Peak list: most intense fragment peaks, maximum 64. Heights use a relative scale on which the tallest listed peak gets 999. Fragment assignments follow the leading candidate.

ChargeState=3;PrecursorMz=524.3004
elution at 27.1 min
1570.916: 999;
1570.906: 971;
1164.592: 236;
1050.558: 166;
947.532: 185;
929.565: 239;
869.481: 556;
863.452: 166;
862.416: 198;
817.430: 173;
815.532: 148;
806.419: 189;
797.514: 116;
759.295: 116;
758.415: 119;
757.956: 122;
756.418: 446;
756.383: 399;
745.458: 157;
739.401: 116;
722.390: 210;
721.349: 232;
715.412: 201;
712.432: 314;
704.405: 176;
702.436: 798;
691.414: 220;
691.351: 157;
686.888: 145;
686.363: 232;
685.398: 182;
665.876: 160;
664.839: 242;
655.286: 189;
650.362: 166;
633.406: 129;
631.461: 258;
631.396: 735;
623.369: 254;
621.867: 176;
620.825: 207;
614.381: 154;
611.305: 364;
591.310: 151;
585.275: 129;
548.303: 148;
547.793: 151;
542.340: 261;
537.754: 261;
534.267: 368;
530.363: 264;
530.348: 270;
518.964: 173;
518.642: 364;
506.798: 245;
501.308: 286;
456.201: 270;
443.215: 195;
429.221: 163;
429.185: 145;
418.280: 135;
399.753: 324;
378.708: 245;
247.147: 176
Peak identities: y4 = 530.348, y5 +T = 631.396, y6 +A = 702.436, y8 +NI = 929.565, y11²⁺ +LEA = 621.867, b7²⁺ = 378.708, b8 +I = 869.481, y6-NH3 = 685.398, y7-H2O = 797.514, y7-NH3²⁺ = 399.753, prec = 1570.906
Ranked matches:
1) KAELEANIATNLKR [probable, 90%]
Modifications: none | Chemical formula: C67H119N21O22 | Calculated monoisotopic mass: 1569.8839 Da | Matched intensity: 28% | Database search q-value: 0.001 | Order taken from the database: K1-E3, L4-A6, N11-R14

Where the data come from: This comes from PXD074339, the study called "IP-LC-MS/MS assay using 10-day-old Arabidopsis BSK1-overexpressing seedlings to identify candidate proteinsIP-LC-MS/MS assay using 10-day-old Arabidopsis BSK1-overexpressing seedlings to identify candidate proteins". Taxon: Arabidopsis thaliana. Conditions of this sample: material: seedlings; time: 10 days; extract: anti-GFP immunoprecipitation. The proteins underwent trypsin digestion. Mass spectrometer timsTOF Pro, fragmentation CID.